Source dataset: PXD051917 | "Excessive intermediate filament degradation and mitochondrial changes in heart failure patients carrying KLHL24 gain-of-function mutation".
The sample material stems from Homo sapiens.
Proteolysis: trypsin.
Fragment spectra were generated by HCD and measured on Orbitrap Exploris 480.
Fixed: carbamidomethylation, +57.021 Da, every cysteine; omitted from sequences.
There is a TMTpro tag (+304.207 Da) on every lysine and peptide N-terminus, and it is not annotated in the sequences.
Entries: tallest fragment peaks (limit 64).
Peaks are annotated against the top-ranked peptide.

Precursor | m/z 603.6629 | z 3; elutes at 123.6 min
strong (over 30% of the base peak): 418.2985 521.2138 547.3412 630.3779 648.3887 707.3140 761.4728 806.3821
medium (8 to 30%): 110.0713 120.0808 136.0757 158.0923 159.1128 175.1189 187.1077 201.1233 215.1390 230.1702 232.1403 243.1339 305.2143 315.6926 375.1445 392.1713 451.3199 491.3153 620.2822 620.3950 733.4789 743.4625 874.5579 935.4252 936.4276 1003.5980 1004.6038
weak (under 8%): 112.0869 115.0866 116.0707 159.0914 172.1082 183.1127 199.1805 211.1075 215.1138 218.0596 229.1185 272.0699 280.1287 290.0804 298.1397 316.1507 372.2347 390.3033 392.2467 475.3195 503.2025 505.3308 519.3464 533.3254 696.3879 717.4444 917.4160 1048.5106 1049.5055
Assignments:
mz,ion
112.0869,Imm-R-17
158.0923,y1-17
159.1128,int. VS-28
175.1189,y1
187.1077,int. VS
201.1233,int. EV-28
211.1075,int. EV-18
215.1138,y2-17
215.1390,int. TL
218.0596,int. CG
229.1185,int. EV
232.1403,y2
243.1339,int. IE
272.0699,int. EC-18
290.0804,int. EC
298.1397,int. EVS-18
305.2143,whole tag
316.1507,int. EVS
375.1445,y3-17
390.3033,a1
392.1713,y3
418.2985,b1
503.2025,y4-18
519.3464,a2
521.2138,y4
547.3412,b2
620.2822,y5
620.3950,a3
630.3779,b3-18
648.3887,b3
707.3140,y6
733.4789,a4
743.4625,b4-18
761.4728,b4
806.3821,y7
874.5579,b5
917.4160,y8-18
935.4252,y8
936.4276,y8 13C
1003.5980,b6
1048.5106,y9
1049.5055,y9 13C
Match: LETLIEVSVECGR (prob. 0.99)
Modifications: only the fixed ones; Calculated monoisotopic mass: 1807.9674 Da; Error: -0.3 ppm; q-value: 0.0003; Order not shown by the fragments: none